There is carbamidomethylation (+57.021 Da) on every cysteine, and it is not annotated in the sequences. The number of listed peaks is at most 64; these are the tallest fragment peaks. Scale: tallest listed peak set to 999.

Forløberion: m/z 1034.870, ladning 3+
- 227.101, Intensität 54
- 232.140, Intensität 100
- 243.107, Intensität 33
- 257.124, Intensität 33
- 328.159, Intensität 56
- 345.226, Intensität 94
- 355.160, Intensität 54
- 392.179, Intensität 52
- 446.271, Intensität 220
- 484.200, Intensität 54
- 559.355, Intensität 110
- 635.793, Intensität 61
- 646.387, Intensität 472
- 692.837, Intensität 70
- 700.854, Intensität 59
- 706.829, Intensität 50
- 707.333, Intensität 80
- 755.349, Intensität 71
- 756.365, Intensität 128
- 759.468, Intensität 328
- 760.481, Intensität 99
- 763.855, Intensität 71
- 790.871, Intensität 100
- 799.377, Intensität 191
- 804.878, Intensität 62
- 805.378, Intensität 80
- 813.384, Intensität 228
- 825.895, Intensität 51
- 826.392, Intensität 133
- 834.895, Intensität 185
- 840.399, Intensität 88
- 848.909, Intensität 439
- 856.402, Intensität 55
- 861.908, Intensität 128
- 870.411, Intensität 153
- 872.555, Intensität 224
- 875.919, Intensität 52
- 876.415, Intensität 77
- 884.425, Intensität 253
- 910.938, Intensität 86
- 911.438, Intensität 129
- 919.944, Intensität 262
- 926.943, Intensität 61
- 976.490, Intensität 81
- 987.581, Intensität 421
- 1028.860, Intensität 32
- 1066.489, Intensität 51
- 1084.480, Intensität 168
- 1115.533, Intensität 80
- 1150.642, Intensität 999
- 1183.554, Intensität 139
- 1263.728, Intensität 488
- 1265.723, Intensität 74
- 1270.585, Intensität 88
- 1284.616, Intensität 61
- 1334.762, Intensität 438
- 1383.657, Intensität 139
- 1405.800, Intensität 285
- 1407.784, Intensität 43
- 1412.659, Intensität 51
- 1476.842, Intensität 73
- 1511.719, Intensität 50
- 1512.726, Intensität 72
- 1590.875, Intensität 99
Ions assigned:
227.101 → int. PE
232.140 → y(2)
243.107 → int. QN
257.124 → int. NAA
328.159 → int. NAAA
345.226 → y(3)
355.160 → int. PEQ
392.179 → int. IYD
446.271 → y(4)
484.200 → int. PEQE
559.355 → y(5)
635.793 → b(11) 2+
646.387 → y(6)
756.365 → b(13) 2+
759.468 → y(7)
804.878 → b(14)-NH3 2+
805.378 → b(14)-NH3 2+ 13C
813.384 → b(14) 2+
840.399 → b(15)-NH3 2+
848.909 → b(15) 2+
872.555 → y(8)
875.919 → b(16)-NH3 2+
876.415 → b(16)-NH3 2+ 13C
884.425 → b(16) 2+
910.938 → b(17)-H2O 2+
911.438 → b(17)-NH3 2+
919.944 → b(17) 2+
976.490 → b(18) 2+
987.581 → y(9)
1028.860 → parent-NH3 3+
1084.480 → b(9)
1115.533 → b(20) 2+
1150.642 → y(10)
1183.554 → b(10)
1263.728 → y(11)
1270.585 → b(11)
1334.762 → y(12)
1383.657 → b(12)
1405.800 → y(13)
1476.842 → y(14)
1511.719 → b(13)
1512.726 → b(13) 13C
1590.875 → y(15)
Rank 1: VPEQEEDRTVSLQNAAAIYDLLSITLGR as its M+1 isotope
Assignment confidence: fairly confident, 90%
Elemental formula: C134H221N37O47
Taxon: Homo sapiens
Measured neutral mass: 3101.588 Da (M+1 peak)
Residues whose order the peaks leave open: V1-T9, G27-R28

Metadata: Species: Homo sapiens. Digest: trypsin. Precursors were fragmented using HCD.